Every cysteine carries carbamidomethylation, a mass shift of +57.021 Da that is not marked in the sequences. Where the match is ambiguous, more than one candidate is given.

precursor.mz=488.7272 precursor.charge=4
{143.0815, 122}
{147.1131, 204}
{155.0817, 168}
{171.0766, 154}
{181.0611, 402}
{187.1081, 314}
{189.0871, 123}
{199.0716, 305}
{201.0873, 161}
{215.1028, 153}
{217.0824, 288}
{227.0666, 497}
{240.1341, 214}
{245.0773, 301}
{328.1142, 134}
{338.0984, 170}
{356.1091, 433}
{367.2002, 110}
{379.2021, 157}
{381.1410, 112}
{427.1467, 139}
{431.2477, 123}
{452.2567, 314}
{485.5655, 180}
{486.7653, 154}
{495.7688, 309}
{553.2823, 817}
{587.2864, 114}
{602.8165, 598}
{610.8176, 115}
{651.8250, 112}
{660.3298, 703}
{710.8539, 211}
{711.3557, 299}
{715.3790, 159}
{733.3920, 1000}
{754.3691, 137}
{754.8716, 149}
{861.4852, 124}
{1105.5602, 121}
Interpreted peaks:
  147.11 y(1) +K
  379.20 y(3) +TM
  733.39 y(6) +PKE
  367.20 y(6)^2
  861.49 y(7) +K
  431.25 y(7)^2
  495.77 y(8)^2 +E
  1105.56 y(9) +D
  553.28 y(9)^2
  602.82 y(10)^2 +V
  660.33 y(11)^2 +D
  710.85 y(12)^2 +T
  754.37 y(13)^2 +S
  245.08 b(2) +ED
  715.38 y(6)-H2O
  486.77 y(8)-H2O^2
  227.07 b(2)-H2O
  356.11 b(3)-H2O
  427.15 b(4)-H2O
  217.08 a(2)
  171.08 int(ST-H2O)
  187.11 int(DV-CO)
  189.09 int(ST)
  201.09 int(EA)
  215.10 int(DV)
  587.29 int(PKETM)
  711.36 y(12)^2 M+1
  754.87 y(13)^2 M+1
Shortlist:
1) EDEASTDVDEKPKETMK (firm)
Elemental formula: C79H130N20O35S
Monoisotopic mass: 1950.8728 Da
Precursor error: +3.5 ppm
Share of listed intensity explained: 77%
Bonds covered: 11 of 16
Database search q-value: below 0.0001
Source protein: Monocarboxylate transporter 1 (Slc16a1, P53986)
Taxon: Mus musculus
Neutral mass: 1950.880 Da
Residues the ladder does not order: E1-D2, E3-A4, P12-E14, T15-M16

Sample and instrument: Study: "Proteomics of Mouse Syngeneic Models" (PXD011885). Sample organism: Mus musculus. Sample conditions: strain: RENCA; tumor type: renal cancer; extract: membrane-enriched fraction. For digestion, trypsin was used. Instrument: Q Exactive (fragmentation by HCD).